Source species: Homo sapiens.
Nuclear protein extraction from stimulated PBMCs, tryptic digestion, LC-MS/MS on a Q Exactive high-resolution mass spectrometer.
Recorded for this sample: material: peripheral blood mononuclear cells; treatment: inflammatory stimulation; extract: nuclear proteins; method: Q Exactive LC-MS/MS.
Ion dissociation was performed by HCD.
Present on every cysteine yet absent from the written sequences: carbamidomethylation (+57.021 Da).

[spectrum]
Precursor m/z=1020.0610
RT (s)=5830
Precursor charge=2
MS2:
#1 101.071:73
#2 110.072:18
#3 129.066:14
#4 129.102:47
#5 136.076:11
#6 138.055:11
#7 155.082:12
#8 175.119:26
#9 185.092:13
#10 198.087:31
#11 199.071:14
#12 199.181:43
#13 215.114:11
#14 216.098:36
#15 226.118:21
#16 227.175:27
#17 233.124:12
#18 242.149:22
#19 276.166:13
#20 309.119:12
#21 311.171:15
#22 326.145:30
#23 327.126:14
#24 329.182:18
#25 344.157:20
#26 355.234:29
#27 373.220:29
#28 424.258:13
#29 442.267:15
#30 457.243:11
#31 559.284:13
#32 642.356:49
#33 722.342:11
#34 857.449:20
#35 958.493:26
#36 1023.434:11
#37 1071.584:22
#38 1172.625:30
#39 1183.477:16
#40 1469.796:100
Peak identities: y_1 at 175.12; y_2 at 276.17; y_3 at 373.22; y_6 at 642.36; y_8 at 857.45; y_9 at 958.49; y_10 at 1071.58; y_11 at 1172.63; y_14 at 1469.80; b_2 at 227.18; b_3 at 355.23; b_4 at 442.27; y_4-NH3 at 457.24; b_4-H2O at 424.26; a_2 at 199.18; int PS at 185.09; int QS-H2O at 198.09; int QS at 216.10; int QP at 226.12; int LQ at 242.15; int LQS-H2O at 311.17; int QSQ-H2O at 326.15; int LQS at 329.18; int QSQ at 344.16; Imm-Q at 101.07
Ranking:
- LLQSQPSITLTSQPATPTR (99%)
PTMs: none
Calculated monoisotopic mass: 2038.1059 Da
Taxon: Homo sapiens
Residues the ladder does not order: P6-I8, S12-Q13, P14-T16